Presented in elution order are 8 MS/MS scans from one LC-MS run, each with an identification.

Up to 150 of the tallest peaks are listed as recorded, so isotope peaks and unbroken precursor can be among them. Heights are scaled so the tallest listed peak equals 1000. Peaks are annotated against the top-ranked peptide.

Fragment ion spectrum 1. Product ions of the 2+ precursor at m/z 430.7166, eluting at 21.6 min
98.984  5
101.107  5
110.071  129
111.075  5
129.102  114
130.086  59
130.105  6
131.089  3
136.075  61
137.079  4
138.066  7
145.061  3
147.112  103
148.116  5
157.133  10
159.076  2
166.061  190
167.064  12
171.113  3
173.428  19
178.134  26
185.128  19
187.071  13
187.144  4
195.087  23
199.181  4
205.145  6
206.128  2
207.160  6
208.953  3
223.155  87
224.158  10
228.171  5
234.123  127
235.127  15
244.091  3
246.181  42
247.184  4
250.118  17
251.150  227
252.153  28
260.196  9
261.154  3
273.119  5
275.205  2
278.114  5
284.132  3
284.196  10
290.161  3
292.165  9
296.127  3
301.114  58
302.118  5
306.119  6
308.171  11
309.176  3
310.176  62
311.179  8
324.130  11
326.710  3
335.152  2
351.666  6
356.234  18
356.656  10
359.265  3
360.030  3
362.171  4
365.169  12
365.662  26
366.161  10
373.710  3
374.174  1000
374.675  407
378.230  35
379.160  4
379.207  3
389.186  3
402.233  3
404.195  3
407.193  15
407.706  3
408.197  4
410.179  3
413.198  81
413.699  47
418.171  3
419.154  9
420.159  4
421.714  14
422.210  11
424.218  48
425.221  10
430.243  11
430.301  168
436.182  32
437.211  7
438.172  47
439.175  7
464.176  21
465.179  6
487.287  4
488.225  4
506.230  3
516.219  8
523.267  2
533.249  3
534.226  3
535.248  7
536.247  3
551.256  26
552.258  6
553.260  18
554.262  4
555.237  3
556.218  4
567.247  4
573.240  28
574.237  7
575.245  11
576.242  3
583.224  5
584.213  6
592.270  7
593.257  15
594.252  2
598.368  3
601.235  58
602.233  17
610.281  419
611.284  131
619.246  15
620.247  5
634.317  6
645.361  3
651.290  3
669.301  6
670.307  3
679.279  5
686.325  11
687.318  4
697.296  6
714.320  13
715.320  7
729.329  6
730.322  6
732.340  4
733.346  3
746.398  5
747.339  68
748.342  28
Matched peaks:
m/z 147.112: y1
m/z 310.176: y2
m/z 424.218: y3
m/z 553.260: y4
m/z 610.281: y5
m/z 747.339: y6
m/z 374.174: y6++
m/z 251.150: b2
m/z 308.171: b3
m/z 437.211: b4
m/z 551.256: b5
m/z 714.320: b6
m/z 129.102: y1-H2O
m/z 130.086: y1-NH3
m/z 292.165: y2-H2O
m/z 407.193: y3-NH3
m/z 535.248: y4-H2O
m/z 592.270: y5-H2O
m/z 593.257: y5-NH3
m/z 729.329: y6-H2O
m/z 365.169: y6-H2O++
m/z 365.662: y6-NH3++
m/z 290.161: b3-H2O
m/z 533.249: b5-H2O
m/z 534.226: b5-NH3
m/z 697.296: b6-NH3
m/z 223.155: a2
m/z 686.325: a6
m/z 421.714: prec-H2O++
m/z 159.076: internal GE-CO
m/z 187.071: internal GE
m/z 195.087: internal HG
m/z 244.091: internal EN
m/z 250.118: internal NY-CO
m/z 278.114: internal NY
m/z 301.114: internal GEN
m/z 306.119: internal HGE-H2O
m/z 324.130: internal HGE
m/z 438.172: internal HGEN
m/z 464.176: internal GENY
m/z 101.107: imm. K
m/z 110.071: imm. H
m/z 136.075: imm. Y
m/z 111.075: imm. H isotope
m/z 130.105: y1-H2O isotope
m/z 131.089: y1-NH3 isotope
m/z 137.079: imm. Y isotope
m/z 148.116: y1 isotope
m/z 224.158: a2 isotope
m/z 252.153: b2 isotope
m/z 302.118: internal GEN isotope
m/z 309.176: b3 isotope
m/z 311.179: y2 isotope
m/z 366.161: y6-NH3++ isotope
m/z 374.675: y6++ isotope
m/z 408.197: y3-NH3 isotope
m/z 425.221: y3 isotope
m/z 439.175: internal HGEN isotope
m/z 465.179: internal GENY isotope
m/z 536.247: y4-H2O isotope
m/z 552.258: b5 isotope
m/z 554.262: y4 isotope
m/z 611.284: y5 isotope
m/z 715.320: b6 isotope
m/z 748.342: y6 isotope
Assignment: IHGENYK
How sure: 99%

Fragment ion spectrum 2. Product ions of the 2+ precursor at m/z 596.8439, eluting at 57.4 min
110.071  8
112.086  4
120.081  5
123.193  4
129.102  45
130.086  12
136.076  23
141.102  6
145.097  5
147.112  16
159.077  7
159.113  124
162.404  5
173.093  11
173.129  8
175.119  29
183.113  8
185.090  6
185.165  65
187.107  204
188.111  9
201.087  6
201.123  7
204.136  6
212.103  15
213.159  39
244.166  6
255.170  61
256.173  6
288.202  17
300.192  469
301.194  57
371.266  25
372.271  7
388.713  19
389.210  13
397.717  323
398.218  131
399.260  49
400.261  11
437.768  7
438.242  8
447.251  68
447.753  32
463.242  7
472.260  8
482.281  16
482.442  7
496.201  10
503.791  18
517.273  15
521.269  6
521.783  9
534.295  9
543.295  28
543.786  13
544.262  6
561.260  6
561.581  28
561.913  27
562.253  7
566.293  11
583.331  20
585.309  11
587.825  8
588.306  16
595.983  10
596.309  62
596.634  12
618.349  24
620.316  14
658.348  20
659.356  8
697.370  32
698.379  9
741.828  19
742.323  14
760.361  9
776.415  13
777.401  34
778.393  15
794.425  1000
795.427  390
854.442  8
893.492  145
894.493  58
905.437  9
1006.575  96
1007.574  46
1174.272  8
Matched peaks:
m/z 175.119: y1
m/z 288.202: y2
m/z 482.281: y4
m/z 583.331: y5
m/z 697.370: y6
m/z 794.425: y7
m/z 397.717: y7++
m/z 893.492: y8
m/z 447.251: y8++
m/z 1006.575: y9
m/z 503.791: y9++
m/z 187.107: b2
m/z 300.192: b3
m/z 399.260: b4
m/z 776.415: y7-H2O
m/z 777.401: y7-NH3
m/z 388.713: y7-H2O++
m/z 438.242: y8-H2O++
m/z 159.113: a2
m/z 371.266: a4
m/z 159.077: internal TG
m/z 185.165: internal VI-CO
m/z 212.103: internal PN
m/z 213.159: internal VI
m/z 620.316: internal PNTGHL
m/z 110.071: imm. H
m/z 112.086: imm. R-NH3
m/z 188.111: b2 isotope
m/z 301.194: b3 isotope
m/z 372.271: a4 isotope
m/z 398.218: y7++ isotope
m/z 400.261: b4 isotope
m/z 447.753: y8++ isotope
m/z 698.379: y6 isotope
m/z 795.427: y7 isotope
m/z 894.493: y8 isotope
m/z 1007.574: y9 isotope
Assignment: SVIVPNTGHLR
How sure: 99%

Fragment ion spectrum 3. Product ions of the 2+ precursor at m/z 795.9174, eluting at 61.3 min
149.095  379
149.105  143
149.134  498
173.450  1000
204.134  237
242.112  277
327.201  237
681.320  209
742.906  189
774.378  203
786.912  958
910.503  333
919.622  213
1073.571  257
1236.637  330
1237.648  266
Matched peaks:
m/z 204.134: y2
m/z 910.503: y9
m/z 1073.571: y10
m/z 1236.637: y11
m/z 242.112: b3
m/z 681.320: b6
m/z 786.912: prec-H2O++
m/z 1237.648: y11 isotope
Assignment: SPGIYYGIGHDKVGK
How sure: 90%

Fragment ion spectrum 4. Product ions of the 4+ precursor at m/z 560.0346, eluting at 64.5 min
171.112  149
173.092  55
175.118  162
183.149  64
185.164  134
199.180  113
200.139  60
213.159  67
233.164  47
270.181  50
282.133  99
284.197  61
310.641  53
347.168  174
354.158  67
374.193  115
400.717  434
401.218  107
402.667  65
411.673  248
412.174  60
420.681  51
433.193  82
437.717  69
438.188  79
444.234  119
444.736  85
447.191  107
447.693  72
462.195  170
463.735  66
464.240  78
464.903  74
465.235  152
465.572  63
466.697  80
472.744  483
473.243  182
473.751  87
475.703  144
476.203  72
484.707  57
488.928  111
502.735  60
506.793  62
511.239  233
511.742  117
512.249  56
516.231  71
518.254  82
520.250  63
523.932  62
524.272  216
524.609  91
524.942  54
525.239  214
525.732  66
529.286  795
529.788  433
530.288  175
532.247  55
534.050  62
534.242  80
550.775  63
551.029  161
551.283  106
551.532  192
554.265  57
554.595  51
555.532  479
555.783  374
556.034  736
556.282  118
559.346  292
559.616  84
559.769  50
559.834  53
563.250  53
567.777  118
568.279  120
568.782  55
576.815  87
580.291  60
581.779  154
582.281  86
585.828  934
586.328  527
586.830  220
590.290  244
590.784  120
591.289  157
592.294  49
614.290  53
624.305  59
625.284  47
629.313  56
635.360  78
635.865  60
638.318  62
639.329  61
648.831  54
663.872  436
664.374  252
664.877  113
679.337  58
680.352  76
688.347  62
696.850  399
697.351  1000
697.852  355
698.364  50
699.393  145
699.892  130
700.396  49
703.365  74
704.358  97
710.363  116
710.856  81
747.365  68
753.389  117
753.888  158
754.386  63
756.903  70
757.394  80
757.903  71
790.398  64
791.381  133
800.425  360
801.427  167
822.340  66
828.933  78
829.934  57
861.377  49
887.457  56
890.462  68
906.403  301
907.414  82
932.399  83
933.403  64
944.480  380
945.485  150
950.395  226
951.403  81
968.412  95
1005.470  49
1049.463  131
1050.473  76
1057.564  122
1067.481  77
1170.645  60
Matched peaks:
m/z 175.118: y1
m/z 347.168: y3
m/z 462.195: y4
m/z 590.290: y5
m/z 800.425: y7
m/z 400.717: y7++
m/z 887.457: y8
m/z 444.234: y8++
m/z 944.480: y9
m/z 472.744: y9++
m/z 1057.564: y10
m/z 529.286: y10++
m/z 1170.645: y11
m/z 585.828: y11++
m/z 635.360: y12++
m/z 663.872: y13++
m/z 699.393: y14++
m/z 756.903: y15++
m/z 828.933: y17++
m/z 420.681: b8++
m/z 968.412: b10
m/z 484.707: b10++
m/z 1067.481: b11
m/z 534.242: b11++
m/z 590.784: b12++
m/z 463.735: y9-H2O++
m/z 282.133: b5-H2O++
m/z 310.641: b6-H2O++
m/z 354.158: b7-H2O++
m/z 822.340: b8-H2O
m/z 411.673: b8-H2O++
m/z 447.191: b9-H2O++
m/z 950.395: b10-H2O
m/z 475.703: b10-H2O++
m/z 1049.463: b11-H2O
m/z 525.239: b11-H2O++
m/z 525.732: b11-NH3++
m/z 581.779: b12-H2O++
m/z 638.318: b13-H2O++
m/z 173.092: a2
m/z 555.532: prec-H2O++++
m/z 555.783: prec-NH3++++
m/z 171.112: internal LG
m/z 185.164: internal VL-CO
m/z 200.139: internal AK
m/z 213.159: internal VL
m/z 270.181: internal GVL
m/z 284.197: internal LLG
m/z 401.218: y7++ isotope
m/z 412.174: b8-H2O++ isotope
m/z 444.736: y8++ isotope
m/z 447.693: b9-H2O++ isotope
m/z 473.243: y9++ isotope
m/z 476.203: b10-H2O++ isotope
m/z 529.788: y10++ isotope
m/z 530.288: y10++ 2nd isotope
m/z 556.034: prec-NH3++++ isotope
m/z 556.282: prec-NH3++++ 2nd isotope
m/z 582.281: b12-H2O++ isotope
m/z 586.328: y11++ isotope
m/z 586.830: y11++ 2nd isotope
m/z 591.289: b12++ isotope
m/z 635.865: y12++ isotope
m/z 664.374: y13++ isotope
m/z 664.877: y13++ 2nd isotope
m/z 699.892: y14++ isotope
m/z 700.396: y14++ 2nd isotope
m/z 801.427: y7 isotope
m/z 945.485: y9 isotope
m/z 951.403: b10-H2O isotope
m/z 1050.473: b11-H2O isotope
Assignment: EAKDHGSDAGVLLGSPIKDGDR
How sure: 99%

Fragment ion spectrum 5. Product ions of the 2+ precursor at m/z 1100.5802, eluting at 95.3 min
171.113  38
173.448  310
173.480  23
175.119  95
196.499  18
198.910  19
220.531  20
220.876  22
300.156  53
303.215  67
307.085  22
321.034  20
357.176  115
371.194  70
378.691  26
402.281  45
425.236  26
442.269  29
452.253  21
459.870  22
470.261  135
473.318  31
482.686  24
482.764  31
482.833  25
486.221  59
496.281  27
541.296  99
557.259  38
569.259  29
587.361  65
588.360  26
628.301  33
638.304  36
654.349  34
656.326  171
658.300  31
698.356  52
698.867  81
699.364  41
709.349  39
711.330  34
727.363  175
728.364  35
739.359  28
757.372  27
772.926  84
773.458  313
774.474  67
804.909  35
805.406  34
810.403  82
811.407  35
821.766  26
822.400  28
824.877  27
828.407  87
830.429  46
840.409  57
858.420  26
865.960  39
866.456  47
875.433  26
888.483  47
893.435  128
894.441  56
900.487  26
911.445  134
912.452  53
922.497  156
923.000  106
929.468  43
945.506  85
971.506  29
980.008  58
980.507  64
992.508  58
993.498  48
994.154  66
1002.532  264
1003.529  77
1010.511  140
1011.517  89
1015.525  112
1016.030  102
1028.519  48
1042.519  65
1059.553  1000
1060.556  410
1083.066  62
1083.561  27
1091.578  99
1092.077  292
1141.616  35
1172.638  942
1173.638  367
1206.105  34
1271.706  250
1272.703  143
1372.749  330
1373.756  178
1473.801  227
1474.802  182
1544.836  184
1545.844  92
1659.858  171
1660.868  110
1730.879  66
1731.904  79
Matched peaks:
m/z 175.119: y1
m/z 303.215: y2
m/z 402.281: y3
m/z 473.318: y4
m/z 587.361: y5
m/z 773.458: y7
m/z 888.483: y8
m/z 945.506: y9
m/z 1002.532: y10
m/z 1059.553: y11
m/z 1172.638: y12
m/z 1271.706: y13
m/z 1372.749: y14
m/z 1473.801: y15
m/z 1544.836: y16
m/z 772.926: y16++
m/z 1659.858: y17
m/z 830.429: y17++
m/z 1730.879: y18
m/z 865.960: y18++
m/z 922.497: y19++
m/z 980.008: y20++
m/z 1015.525: y21++
m/z 171.113: b2
m/z 357.176: b4
m/z 470.261: b5
m/z 541.296: b6
m/z 656.326: b7
m/z 727.363: b8
m/z 828.407: b9
m/z 929.468: b10
m/z 1028.519: b11
m/z 1141.616: b12
m/z 1042.519: y11-NH3
m/z 971.506: y20-NH3++
m/z 452.253: b5-H2O
m/z 638.304: b7-H2O
m/z 709.349: b8-H2O
m/z 810.403: b9-H2O
m/z 911.445: b10-H2O
m/z 1010.511: b11-H2O
m/z 699.364: a8
m/z 1091.578: prec-H2O++
m/z 1092.077: prec-NH3++
m/z 300.156: internal ADL
m/z 371.194: internal ADLA
m/z 588.360: y5 isotope
m/z 728.364: b8 isotope
m/z 811.407: b9-H2O isotope
m/z 866.456: y18++ isotope
m/z 912.452: b10-H2O isotope
m/z 923.000: y19++ isotope
m/z 980.507: y20++ isotope
m/z 1003.529: y10 isotope
m/z 1011.517: b11-H2O isotope
m/z 1016.030: y21++ isotope
m/z 1060.556: y11 isotope
m/z 1173.638: y12 isotope
m/z 1272.703: y13 isotope
m/z 1373.756: y14 isotope
m/z 1474.802: y15 isotope
m/z 1545.844: y16 isotope
m/z 1660.868: y17 isotope
Assignment: AVADLADATTVIGGGDSVNAVKR
How sure: 99%

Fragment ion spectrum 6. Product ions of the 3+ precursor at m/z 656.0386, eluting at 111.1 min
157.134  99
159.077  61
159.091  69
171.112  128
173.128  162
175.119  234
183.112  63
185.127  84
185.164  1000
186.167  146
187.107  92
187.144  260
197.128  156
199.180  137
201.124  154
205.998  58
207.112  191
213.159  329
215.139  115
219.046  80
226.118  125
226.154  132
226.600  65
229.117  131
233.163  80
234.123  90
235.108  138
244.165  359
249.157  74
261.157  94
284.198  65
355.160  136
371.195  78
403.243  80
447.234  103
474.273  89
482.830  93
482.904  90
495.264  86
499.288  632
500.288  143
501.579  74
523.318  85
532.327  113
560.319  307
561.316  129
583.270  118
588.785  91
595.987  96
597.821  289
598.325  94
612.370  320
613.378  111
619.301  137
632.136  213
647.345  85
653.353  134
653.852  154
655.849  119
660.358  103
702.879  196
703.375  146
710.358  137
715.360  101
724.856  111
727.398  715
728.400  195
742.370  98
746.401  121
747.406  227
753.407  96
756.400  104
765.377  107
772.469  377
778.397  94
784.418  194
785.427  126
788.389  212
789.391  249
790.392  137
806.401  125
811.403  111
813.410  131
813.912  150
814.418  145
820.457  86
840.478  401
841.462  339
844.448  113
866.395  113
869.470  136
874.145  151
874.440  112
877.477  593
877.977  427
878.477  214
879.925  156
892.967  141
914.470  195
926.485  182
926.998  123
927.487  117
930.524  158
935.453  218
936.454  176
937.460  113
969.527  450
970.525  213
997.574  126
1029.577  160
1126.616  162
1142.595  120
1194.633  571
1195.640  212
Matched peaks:
m/z 244.165: y2
m/z 499.288: y5
m/z 612.370: y6
m/z 727.398: y7
m/z 840.478: y8
m/z 969.527: y9
m/z 1194.633: y11
m/z 597.821: y11++
m/z 820.457: y15++
m/z 877.477: y16++
m/z 213.159: b2
m/z 474.273: b4
m/z 772.469: b7
m/z 997.574: b9
m/z 1126.616: b10
m/z 226.154: y2-H2O
m/z 185.164: a2
m/z 355.160: internal PQE
m/z 447.234: internal NFKG
m/z 583.270: internal PQELD
m/z 186.167: a2 isotope
m/z 500.288: y5 isotope
m/z 598.325: y11++ isotope
m/z 613.378: y6 isotope
m/z 728.400: y7 isotope
m/z 877.977: y16++ isotope
m/z 878.477: y16++ 2nd isotope
m/z 970.525: y9 isotope
m/z 1195.640: y11 isotope
Assignment: LVNFKGLPQELDLPSAPK
How sure: 99%

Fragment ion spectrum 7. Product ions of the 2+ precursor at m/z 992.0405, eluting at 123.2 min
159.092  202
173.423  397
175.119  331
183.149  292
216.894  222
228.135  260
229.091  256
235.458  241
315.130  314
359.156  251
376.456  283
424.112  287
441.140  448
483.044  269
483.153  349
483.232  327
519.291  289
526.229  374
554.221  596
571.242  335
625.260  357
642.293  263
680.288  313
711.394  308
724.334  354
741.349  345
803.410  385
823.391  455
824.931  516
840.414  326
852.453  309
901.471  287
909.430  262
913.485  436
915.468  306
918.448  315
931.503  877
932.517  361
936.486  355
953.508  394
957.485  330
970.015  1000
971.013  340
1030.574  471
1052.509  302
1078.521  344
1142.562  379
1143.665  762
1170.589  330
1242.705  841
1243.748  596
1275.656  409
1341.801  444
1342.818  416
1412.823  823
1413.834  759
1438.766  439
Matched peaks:
m/z 803.410: y8
m/z 931.503: y9
m/z 1030.574: y10
m/z 1143.665: y11
m/z 1242.705: y12
m/z 1341.801: y13
m/z 1412.823: y14
m/z 229.091: b3
m/z 571.242: b6
m/z 642.293: b7
m/z 741.349: b8
m/z 840.414: b9
m/z 953.508: b10
m/z 932.517: b19++
m/z 913.485: y9-H2O
m/z 441.140: b5-NH3
m/z 554.221: b6-NH3
m/z 625.260: b7-NH3
m/z 724.334: b8-NH3
m/z 823.391: b9-NH3
m/z 936.486: b10-NH3
m/z 228.135: internal NI
m/z 1413.834: y14 isotope
Assignment: GGNDNIAVVLVKPLESGVTT
How sure: 90%

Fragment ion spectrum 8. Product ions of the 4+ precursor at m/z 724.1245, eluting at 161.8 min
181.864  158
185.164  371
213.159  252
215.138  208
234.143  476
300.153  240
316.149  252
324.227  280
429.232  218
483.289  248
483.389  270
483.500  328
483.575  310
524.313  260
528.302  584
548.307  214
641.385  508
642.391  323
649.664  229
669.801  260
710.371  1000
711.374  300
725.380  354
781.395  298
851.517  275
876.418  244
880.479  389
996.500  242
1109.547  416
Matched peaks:
m/z 234.143: y2
m/z 710.371: y6
m/z 880.479: y8
m/z 1109.547: y10
m/z 213.159: b2
m/z 429.232: b4
m/z 528.302: b5
m/z 641.385: b6
m/z 851.517: b8
m/z 185.164: a2
m/z 215.138: internal LT
m/z 316.149: internal TDV
m/z 324.227: internal LPI
m/z 642.391: b6 isotope
m/z 711.374: y6 isotope
Assignment: VLTDVLPILEAQEDFTNDGLYEAISK
How sure: 90%

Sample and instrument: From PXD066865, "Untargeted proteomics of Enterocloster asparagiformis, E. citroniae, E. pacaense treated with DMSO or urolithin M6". Cleavage enzyme: trypsin. Spectra from Orbitrap Fusion.